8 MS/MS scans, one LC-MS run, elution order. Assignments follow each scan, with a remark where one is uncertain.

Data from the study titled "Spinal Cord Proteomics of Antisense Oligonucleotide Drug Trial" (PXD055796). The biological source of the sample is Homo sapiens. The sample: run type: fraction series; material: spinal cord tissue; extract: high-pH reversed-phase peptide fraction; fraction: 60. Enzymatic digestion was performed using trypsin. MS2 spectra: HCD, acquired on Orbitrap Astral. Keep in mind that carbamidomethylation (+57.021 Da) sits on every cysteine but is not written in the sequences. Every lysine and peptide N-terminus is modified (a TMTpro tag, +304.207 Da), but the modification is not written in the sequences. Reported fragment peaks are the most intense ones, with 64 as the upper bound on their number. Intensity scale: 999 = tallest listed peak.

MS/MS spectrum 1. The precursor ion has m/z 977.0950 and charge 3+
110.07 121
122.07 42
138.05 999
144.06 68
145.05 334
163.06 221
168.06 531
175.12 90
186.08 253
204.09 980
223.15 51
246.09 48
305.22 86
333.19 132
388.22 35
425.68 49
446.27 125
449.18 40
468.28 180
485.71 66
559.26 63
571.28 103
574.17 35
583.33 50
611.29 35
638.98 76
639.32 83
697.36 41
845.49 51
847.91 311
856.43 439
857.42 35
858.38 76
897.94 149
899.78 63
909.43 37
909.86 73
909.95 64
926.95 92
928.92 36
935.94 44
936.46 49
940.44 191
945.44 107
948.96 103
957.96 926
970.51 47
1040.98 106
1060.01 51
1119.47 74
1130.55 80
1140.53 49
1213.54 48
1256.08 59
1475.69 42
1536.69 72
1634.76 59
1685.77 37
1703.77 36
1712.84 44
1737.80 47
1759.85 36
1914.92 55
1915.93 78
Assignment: YN[Glycan:HexNAc2Hex5]CTATNHIGTR as its M+1 isotope (probable, 90%)
Peak annotations: 110.07: imm. H, 138.05: oxonium HexNAc fragment, 144.06: oxonium HexNAc fragment, 168.06: oxonium HexNAc-2H2O, 175.12: y1, 186.08: oxonium HexNAc-H2O, 204.09: oxonium HexNAc, 305.22: cleaved tag, 333.19: y3, 446.27: y4, 468.28: b1, 571.28: Y0+++, 583.33: y5, 638.98: Y1+++, 856.43: Y0++, 957.96: Y1++, 970.51: y9, 1130.55: y10, 1140.53: Y3++, 1914.92: Y1, 1915.93: Y1 13C

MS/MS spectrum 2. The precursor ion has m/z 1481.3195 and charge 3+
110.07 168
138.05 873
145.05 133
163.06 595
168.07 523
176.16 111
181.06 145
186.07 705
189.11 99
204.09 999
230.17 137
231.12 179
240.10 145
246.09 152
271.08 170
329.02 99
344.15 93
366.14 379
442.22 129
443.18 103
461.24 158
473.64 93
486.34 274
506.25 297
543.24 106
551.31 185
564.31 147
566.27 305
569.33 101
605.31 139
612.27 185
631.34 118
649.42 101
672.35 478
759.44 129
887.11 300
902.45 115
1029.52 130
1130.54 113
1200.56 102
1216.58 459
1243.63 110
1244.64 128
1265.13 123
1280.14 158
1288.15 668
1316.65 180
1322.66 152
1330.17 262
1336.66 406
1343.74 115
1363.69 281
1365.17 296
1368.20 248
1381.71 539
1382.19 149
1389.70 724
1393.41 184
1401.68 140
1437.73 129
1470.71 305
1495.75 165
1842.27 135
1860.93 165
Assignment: YTCTAQTIVDN[Glycan:HexNAc2Hex9]SSASADLVVR as its M+2 isotope (probable, 90%)
Peak annotations: 138.05: oxonium HexNAc fragment, 168.07: oxonium HexNAc-2H2O, 186.07: oxonium HexNAc-H2O, 204.09: oxonium HexNAc, 366.14: oxonium HexHexNAc, 486.34: y4, 551.31: b2-H2O, 569.33: b2, 759.44: y7, 1029.52: b6, 1130.54: b7, 1216.58: y12-NH3, 1243.63: b8, 1244.64: b8 13C, 1288.15: Y0++, 1389.70: Y1++

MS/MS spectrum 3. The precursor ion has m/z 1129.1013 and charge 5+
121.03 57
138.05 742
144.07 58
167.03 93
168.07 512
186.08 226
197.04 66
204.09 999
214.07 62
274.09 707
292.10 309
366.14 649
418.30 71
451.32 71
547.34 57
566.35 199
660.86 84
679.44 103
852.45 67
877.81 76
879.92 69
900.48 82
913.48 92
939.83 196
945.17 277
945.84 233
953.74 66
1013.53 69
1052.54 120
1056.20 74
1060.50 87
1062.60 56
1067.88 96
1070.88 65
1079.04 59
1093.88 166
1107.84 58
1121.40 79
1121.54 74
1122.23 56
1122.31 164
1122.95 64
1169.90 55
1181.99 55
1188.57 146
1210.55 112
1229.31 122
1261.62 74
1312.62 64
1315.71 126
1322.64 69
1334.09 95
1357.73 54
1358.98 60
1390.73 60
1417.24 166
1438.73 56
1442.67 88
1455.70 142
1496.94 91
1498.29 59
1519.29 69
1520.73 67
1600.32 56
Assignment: ELHHLQEQNVSNAFLDK plus an N-glycan near 3010 Da; its composition is open, taking the precursor as the M+1 isotope peak (probable, 90%)
Peak annotations: 138.05: oxonium HexNAc fragment, 144.07: oxonium HexNAc fragment, 168.07: oxonium HexNAc-2H2O, 186.08: oxonium HexNAc-H2O, 204.09: oxonium HexNAc, 366.14: oxonium HexHexNAc, 451.32: y1, 547.34: b2, 566.35: y2, 679.44: y3, 945.17: Y1+++, 1062.60: b6, 1315.71: Y0++, 1417.24: Y1++

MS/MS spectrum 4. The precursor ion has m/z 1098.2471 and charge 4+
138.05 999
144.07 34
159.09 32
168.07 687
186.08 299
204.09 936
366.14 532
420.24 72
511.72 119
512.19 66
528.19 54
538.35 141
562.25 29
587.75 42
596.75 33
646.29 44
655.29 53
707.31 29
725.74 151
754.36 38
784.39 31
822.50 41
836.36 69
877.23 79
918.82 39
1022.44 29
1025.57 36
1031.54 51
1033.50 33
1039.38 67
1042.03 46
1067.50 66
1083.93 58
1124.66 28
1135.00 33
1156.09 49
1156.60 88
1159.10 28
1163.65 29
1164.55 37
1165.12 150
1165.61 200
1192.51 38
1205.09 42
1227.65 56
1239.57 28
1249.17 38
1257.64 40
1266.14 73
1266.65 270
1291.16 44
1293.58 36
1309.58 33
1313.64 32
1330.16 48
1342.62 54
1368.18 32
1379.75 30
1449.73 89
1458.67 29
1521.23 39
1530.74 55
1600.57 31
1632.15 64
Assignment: DGDDEWTSVVVANVSK, glycosylated (about 2061 Da of glycan, composition uncertain) (probable, 90%)
Peak annotations: 138.05: oxonium HexNAc fragment, 144.07: oxonium HexNAc fragment, 159.09: imm. W, 168.07: oxonium HexNAc-2H2O, 186.08: oxonium HexNAc-H2O, 204.09: oxonium HexNAc, 366.14: oxonium HexHexNAc, 420.24: b1, 512.19: oxonium HexHexNAcFuc, 528.19: oxonium Hex2HexNAc, 538.35: y2, 707.31: b4, 822.50: y5, 836.36: b5, 1022.44: b6, 1165.12: Y0++, 1192.51: b8-H2O, 1266.65: Y1++, 1309.58: b9, 1368.18: Y2++

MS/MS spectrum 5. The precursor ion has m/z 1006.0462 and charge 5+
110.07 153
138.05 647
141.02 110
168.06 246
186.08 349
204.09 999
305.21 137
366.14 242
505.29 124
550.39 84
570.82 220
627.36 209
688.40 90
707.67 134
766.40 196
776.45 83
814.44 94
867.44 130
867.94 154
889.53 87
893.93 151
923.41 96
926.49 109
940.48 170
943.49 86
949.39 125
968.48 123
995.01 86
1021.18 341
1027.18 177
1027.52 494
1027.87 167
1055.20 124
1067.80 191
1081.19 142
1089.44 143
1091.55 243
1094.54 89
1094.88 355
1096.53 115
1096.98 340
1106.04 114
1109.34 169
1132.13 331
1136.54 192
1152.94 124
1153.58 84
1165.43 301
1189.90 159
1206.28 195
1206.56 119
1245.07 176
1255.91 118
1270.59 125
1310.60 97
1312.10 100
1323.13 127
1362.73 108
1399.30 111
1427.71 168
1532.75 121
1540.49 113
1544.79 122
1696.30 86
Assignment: no peptide assigned

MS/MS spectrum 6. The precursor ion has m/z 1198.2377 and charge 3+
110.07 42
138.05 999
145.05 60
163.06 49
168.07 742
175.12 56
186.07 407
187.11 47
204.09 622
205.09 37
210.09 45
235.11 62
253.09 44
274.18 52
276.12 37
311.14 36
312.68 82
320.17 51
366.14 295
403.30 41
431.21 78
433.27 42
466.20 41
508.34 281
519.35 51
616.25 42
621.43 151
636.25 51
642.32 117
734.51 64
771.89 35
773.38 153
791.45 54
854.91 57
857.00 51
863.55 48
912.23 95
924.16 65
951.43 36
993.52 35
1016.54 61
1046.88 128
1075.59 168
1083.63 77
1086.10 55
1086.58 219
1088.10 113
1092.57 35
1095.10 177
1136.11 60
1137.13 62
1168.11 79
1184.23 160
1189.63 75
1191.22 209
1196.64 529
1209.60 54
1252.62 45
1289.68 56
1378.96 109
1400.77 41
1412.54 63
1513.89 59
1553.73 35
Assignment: EAGNITTDGYEILGK, glycosylated (about 1404 Da of glycan, composition uncertain) (probable, 90%)
Peak annotations: 138.05: oxonium HexNAc fragment, 168.07: oxonium HexNAc-2H2O, 186.07: oxonium HexNAc-H2O, 204.09: oxonium HexNAc, 366.14: oxonium HexHexNAc, 431.21: internal-ITTD, 508.34: y2, 621.43: y3, 734.51: y4, 863.55: y5, 1083.63: y7, 1095.10: Y0++, 1196.64: Y1++, 1400.77: y10

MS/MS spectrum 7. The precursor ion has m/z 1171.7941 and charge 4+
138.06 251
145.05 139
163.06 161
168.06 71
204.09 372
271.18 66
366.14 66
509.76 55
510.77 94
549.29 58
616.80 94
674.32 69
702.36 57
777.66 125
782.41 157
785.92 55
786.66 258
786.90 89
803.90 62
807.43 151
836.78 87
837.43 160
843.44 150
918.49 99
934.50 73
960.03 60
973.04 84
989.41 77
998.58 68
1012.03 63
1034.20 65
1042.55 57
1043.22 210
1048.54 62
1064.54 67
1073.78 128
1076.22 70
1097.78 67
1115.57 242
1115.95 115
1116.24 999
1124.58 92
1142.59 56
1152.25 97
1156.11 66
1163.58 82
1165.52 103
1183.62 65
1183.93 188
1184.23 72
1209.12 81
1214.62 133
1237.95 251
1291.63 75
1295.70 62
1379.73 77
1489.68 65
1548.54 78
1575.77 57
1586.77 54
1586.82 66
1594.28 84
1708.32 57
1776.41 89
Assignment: DEIGN[Glycan:HexNAc2Hex7]VSTSHLLILDDSVEMEIRPR as its M+1 isotope (probable, 90%)
Peak annotations: 138.06: oxonium HexNAc fragment, 168.06: oxonium HexNAc-2H2O, 204.09: oxonium HexNAc, 271.18: y4++, 366.14: oxonium HexHexNAc, 549.29: b2, 785.92: b12++, 786.90: y13++, 843.44: y14++, 1012.03: y17++, 1048.54: b17-H2O++, 1183.62: Y2+++, 1291.63: Y4+++

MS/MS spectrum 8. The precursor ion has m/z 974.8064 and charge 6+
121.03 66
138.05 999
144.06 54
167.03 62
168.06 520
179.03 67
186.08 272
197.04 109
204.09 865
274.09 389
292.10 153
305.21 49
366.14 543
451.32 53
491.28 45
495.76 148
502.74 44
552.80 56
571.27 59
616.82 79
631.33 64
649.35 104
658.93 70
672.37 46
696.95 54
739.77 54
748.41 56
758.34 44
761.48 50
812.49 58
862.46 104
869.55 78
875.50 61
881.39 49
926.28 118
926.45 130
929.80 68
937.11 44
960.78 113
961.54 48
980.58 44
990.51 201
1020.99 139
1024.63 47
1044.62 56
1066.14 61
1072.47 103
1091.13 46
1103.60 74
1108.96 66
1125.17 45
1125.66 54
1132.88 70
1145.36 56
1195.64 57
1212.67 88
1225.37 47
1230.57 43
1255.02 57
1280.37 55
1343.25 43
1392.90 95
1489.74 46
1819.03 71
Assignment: ADGTVNQIEGEATPVNLTEPAKLEVK with an N-glycan of about 2206 Da, composition not settled, taking the precursor as the M+2 isotope peak (probable, 90%)
Peak annotations: 138.05: oxonium HexNAc fragment, 144.06: oxonium HexNAc fragment, 168.06: oxonium HexNAc-2H2O, 186.08: oxonium HexNAc-H2O, 204.09: oxonium HexNAc, 274.09: oxonium NeuAc-H2O, 292.10: oxonium NeuAc, 305.21: cleaved tag, 366.14: oxonium HexHexNAc, 451.32: y1, 491.28: b2, 631.33: b4-H2O, 649.35: b4, 696.95: y7++, 748.41: b5, 761.48: y8++, 862.46: b6, 990.51: b7, 1103.60: b8, 1212.67: Y0+++, 1280.37: Y1+++, 1392.90: y7, 1489.74: b12